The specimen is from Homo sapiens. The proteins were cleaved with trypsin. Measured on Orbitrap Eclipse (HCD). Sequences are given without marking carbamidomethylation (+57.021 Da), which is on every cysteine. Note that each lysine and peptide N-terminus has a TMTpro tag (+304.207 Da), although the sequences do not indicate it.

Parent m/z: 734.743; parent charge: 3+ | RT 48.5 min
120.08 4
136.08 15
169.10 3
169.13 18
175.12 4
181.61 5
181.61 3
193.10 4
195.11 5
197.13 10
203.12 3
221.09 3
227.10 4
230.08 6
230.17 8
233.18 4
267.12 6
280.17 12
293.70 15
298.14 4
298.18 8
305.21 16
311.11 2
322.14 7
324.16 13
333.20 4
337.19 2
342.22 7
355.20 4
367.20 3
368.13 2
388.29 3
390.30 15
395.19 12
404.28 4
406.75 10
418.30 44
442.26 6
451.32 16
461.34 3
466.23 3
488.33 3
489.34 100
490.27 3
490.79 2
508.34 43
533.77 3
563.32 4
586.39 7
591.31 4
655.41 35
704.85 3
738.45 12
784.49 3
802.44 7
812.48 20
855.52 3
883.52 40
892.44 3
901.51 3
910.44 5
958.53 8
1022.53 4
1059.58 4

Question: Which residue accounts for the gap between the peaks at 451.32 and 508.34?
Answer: The difference is 57.02, which corresponds to glycine (G), residue mass 57.02.

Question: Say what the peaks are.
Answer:
b2: 489.34
b1: 418.30
y2: 508.34
b6: 883.52
y3: 655.41
b5: 812.48
int. PV-CO: 169.13
y1: 451.32
tag ion: 305.21
imm Y: 136.08
a1: 390.30
int. PPE: 324.16
y4-CH4SO: 738.45
int. PVT-H2O: 280.17
int. APPE: 395.19
int. PV: 197.13
int. PVT: 298.18
y6-CH4SO: 958.53
b3: 586.39
y4: 802.44
int. TGY: 322.14
int. PP: 195.11
y7-CH4SO: 1059.58
int. PEA: 298.14
y6: 1022.53
imm F: 120.08
int. PPEAPV: 591.31
int. PE: 227.10
int. PVTG: 355.20
int. GY-CO: 193.10
int. AP: 169.10
int. GY: 221.09
a6: 855.52
a2: 461.34
y5-CH4SO: 901.51
a5: 784.49
int. YM(+15.99): 311.11
int. GYM(+15.99): 368.13

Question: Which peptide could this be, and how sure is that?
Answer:
* IAPPEAPVTGYM(+15.99)FGK: 0.99

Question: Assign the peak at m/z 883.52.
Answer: The annotation at m/z 883.52 is b6, which stands for the first 6 residues (IAPPEA), charge 1+.